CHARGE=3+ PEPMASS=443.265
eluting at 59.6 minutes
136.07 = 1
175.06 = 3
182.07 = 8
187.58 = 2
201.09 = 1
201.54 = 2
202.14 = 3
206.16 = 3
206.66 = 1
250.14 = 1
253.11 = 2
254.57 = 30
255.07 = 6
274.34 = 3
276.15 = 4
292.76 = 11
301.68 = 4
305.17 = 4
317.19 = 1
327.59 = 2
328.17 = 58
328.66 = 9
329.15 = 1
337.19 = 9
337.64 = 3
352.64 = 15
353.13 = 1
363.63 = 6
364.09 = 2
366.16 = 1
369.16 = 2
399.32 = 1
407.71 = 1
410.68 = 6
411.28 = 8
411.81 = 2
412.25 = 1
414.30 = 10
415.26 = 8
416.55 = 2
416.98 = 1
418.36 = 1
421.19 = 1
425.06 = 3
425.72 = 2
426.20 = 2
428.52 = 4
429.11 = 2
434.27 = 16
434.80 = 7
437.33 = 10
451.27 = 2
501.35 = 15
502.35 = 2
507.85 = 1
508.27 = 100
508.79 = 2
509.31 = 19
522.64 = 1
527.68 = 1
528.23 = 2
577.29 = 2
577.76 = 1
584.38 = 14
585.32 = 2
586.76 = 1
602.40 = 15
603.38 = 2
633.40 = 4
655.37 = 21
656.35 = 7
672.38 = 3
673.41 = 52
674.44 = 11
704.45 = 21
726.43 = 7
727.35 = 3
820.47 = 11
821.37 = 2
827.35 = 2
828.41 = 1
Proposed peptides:
#1 [TMTpro]-PVTAFPHVR [0.99]
Modified residues: a TMTpro tag on the N-terminus
Elemental formula: C56[13C]7H99N15[15N]2O14
Monoisotopic mass: 1326.7733 Da
Explained intensity: 66%
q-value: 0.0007
Source protein: Acyl-CoA dehydrogenase (KY5_7969, A0A291QN75)
Position in protein: 288-296
Organism: Streptomyces formicae
Observed mass: 1326.773 Da
Stretches of unproven order: P1-V2
Peak annotations: 175.06 [y1] | 206.16 [y3++] | 254.57 [y4++] | 274.34 [y2] | 328.17 [y5++] | 337.19 [b4++] | 363.63 [y6++] | 411.28 [y3] | 414.30 [y7++] | 437.33 [p-H2O+++] | 501.35 [b2] | 502.35 [b2 isotope] | 508.27 [y4] | 577.29 [b8++] | 584.38 [b3-H2O] | 585.32 [b3-H2O isotope] | 602.40 [b3] | 603.38 [b3 isotope] | 655.37 [y5] | 656.35 [y5 isotope] | 673.41 [b4] | 674.44 [b4 isotope] | 726.43 [y6] | 727.35 [y6 isotope] | 820.47 [b5] | 821.37 [b5 isotope]

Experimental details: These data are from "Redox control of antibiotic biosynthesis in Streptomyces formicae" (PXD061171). Organism: Streptomyces formicae. Peptides were generated by digestion with trypsin. Fragmentation by CID; spectra measured on Orbitrap Eclipse. Fragment m/z values are accurate only to about 0.5.